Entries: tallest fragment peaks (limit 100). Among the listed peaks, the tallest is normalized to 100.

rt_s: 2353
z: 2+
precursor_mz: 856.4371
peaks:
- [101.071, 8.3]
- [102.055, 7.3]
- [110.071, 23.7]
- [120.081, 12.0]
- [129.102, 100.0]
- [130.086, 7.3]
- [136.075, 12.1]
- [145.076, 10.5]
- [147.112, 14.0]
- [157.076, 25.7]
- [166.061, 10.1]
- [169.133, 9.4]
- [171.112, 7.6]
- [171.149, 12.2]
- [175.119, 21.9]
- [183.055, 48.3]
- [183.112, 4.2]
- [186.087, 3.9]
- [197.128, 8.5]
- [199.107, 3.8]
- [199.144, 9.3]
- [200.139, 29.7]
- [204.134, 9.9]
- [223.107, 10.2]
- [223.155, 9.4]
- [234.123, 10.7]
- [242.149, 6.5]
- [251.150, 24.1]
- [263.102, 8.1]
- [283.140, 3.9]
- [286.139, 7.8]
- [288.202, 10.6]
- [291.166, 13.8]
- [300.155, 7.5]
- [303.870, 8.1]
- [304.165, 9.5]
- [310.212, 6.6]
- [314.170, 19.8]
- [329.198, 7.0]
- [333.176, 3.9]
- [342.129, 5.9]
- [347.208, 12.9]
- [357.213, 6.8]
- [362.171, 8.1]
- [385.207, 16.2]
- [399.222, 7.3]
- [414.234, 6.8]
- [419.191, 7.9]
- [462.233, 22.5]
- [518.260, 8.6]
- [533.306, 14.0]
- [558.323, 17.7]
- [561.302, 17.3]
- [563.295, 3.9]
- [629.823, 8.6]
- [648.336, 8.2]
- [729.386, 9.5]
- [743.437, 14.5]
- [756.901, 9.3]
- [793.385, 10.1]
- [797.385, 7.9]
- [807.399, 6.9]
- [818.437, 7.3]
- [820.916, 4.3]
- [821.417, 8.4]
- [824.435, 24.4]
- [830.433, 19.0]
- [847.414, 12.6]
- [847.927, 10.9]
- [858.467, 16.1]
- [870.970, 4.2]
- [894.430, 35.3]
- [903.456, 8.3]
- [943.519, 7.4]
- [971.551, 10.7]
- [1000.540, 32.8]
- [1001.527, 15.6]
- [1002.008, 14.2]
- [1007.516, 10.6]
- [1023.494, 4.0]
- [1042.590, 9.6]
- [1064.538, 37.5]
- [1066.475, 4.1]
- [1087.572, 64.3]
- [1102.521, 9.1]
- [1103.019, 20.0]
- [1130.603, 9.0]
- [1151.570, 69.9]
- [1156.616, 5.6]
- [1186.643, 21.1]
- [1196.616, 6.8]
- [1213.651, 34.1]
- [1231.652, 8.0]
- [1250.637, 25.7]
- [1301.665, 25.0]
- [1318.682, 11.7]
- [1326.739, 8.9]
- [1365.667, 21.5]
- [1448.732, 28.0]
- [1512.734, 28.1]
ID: AKFDVSGLTTEQM[Oxidation]LR, 99%
Elemental formula: C73H122N20O25S | Theoretical neutral mass: 1710.8611 Da | Precursor error: -0.8 ppm | Share of listed intensity explained: 47% | Cleavages seen: 12 of 14 | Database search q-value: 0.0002 | Measured neutral mass: 1710.860 Da
Peaks accounted for: {"y1": 175.119, "y2": 288.202, "y4": 563.295, "y6": 793.385, "y7": 894.430, "y8": 1007.516, "y9": 1064.538, "y10": 1151.570, "y11": 1250.637, "y12": 1365.667, "y13": 1512.734, "y14^2+": 820.916, "b2": 200.139, "b3": 347.208, "b4": 462.233, "b5": 561.302, "b6": 648.336, "b8": 818.437, "y6-CH4SO": 729.386, "y7-CH4SO": 830.433, "y8-CH4SO": 943.519, "y9-CH4SO": 1000.540, "y10-CH4SO": 1087.572, "y11-CH4SO": 1186.643, "y12-CH4SO": 1301.665, "y13-CH4SO": 1448.732, "b2-NH3": 183.112, "b3-H2O": 329.198, "a5": 533.306, "prec-CH4SO^2+": 824.435, "prec-NH3^2+": 847.927, "internal VSGL": 357.213, "internal FDV": 362.171, "immonium Q": 101.071, "immonium E": 102.055, "immonium F": 120.081, "y14^2+ 13C": 821.417}

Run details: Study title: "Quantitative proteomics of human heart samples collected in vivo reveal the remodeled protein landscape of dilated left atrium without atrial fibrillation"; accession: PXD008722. This one is from Homo sapiens. Experimental condition: material: right atrium biopsy; clinical group: mitral valve regurgitation; fraction: 12. Digestion enzyme: trypsin. The measurements used Q Exactive as the mass spectrometer and HCD for fragmentation.